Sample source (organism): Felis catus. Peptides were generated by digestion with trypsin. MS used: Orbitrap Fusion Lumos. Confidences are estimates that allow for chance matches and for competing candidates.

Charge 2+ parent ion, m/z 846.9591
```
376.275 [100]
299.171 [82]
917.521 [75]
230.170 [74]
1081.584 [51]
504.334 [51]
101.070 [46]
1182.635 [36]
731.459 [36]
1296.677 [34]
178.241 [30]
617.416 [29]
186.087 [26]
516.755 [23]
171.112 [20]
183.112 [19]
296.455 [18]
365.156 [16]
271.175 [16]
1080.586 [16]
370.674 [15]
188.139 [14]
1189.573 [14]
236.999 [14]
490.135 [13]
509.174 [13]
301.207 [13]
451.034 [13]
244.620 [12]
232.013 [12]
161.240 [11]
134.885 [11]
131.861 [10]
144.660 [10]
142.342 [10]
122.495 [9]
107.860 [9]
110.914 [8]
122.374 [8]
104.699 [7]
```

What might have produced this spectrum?
LGQVNTYADNLQK(+229.16)
Estimated probability: 99%

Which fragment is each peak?
376.28 = y1+; 504.33 = y2+; 617.42 = y3+; 731.46 = y4+; 917.52 = y6+; 1080.59 = y7+; 171.11 = b2+; 299.17 = b3+; 1189.57 = b11+; 271.18 = a3+; 186.09 = int. GQ; 101.07 = Imm-Q; 230.17 = whole tag